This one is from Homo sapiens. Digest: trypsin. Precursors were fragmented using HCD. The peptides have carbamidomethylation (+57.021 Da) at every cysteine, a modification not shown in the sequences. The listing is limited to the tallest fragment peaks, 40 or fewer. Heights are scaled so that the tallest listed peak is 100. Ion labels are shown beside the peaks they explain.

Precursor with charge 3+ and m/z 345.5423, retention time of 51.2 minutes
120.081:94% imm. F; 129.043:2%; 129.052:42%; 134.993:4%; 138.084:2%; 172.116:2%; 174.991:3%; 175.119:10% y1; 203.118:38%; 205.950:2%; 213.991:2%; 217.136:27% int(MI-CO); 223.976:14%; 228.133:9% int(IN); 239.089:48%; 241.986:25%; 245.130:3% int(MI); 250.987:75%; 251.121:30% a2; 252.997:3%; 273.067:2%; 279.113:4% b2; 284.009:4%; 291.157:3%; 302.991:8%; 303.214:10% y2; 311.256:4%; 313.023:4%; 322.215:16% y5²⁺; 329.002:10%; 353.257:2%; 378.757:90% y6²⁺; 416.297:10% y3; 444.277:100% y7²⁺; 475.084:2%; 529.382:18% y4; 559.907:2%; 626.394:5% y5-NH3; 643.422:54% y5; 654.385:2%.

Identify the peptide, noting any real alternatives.
FMINLLKR - 99%

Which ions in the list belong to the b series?
b2.

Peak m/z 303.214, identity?
m/z 303.214 represents y2, namely the last 2 residues (KR), charge 1+.